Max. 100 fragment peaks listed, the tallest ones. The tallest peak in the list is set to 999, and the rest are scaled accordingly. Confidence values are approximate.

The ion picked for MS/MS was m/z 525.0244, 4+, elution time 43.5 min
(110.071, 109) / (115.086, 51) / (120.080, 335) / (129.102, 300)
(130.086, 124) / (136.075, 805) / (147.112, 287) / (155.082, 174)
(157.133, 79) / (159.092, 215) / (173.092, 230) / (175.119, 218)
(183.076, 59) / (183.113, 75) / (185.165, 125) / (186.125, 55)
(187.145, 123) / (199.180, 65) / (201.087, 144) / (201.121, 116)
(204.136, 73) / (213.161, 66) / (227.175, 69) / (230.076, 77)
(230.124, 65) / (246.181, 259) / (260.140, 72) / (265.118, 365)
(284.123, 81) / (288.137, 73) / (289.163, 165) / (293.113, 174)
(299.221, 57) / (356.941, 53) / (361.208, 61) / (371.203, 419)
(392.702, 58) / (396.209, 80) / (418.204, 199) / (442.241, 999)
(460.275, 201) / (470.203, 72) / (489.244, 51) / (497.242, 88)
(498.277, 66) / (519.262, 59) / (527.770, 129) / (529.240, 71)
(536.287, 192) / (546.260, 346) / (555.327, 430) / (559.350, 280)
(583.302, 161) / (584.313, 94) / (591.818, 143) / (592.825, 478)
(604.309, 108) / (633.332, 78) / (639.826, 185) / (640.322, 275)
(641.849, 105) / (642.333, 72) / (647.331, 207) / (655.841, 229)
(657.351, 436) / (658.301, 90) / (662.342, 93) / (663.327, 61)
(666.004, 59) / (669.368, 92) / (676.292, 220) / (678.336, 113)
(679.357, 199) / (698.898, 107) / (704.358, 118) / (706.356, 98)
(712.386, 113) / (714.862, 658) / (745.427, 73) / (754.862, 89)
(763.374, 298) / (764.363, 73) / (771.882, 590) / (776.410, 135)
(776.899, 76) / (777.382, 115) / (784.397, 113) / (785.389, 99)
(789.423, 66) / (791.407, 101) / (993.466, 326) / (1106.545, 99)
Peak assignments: 175.12 y1 | 289.16 y2 | 418.20 y3 | 546.26 y4 | 536.29 y8 2+ | 592.83 y9 2+ | 657.35 y10 2+ | 714.86 y11 2+ | 771.88 y12 2+ | 371.20 b3 | 442.24 b4 | 555.33 b5 | 669.37 b6 | 784.40 b7 | 392.70 b7 2+ | 591.82 b10 2+ | 655.84 b11 2+ | 712.39 b12 2+ | 776.41 b13 2+ | 529.24 y4-NH3 | 265.12 y4-NH3 2+ | 527.77 y8-NH3 2+ | 584.31 y9-NH3 2+ | 706.36 y11-NH3 2+ | 763.37 y12-NH3 2+ | 120.08 b2-NH3 2+ | 583.30 b10-NH3 2+ | 647.33 b11-NH3 2+ | 230.08 ND internal
Peptide candidates:
  RVDALNDEIRQLQQENR 0.99
Mods: none
Elemental formula: C85H145N31O31
Theoretical neutral mass: 2096.0723 Da
Error: -1.8 ppm
Stretches of unproven order: R1-D3

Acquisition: Organisms in this study: Homo sapiens and Mus musculus. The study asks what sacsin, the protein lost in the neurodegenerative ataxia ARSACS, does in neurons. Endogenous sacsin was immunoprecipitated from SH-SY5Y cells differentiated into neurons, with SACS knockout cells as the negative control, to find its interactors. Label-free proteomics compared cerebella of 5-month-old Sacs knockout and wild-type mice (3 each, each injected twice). Experimental condition: strain: C57BL/6; material: cerebellum; genotype: Sacs knockout; extract: whole tissue lysate (8 M urea); method: Orbitrap Exploris 480. The digesting enzyme was trypsin. Precursors were fragmented using HCD.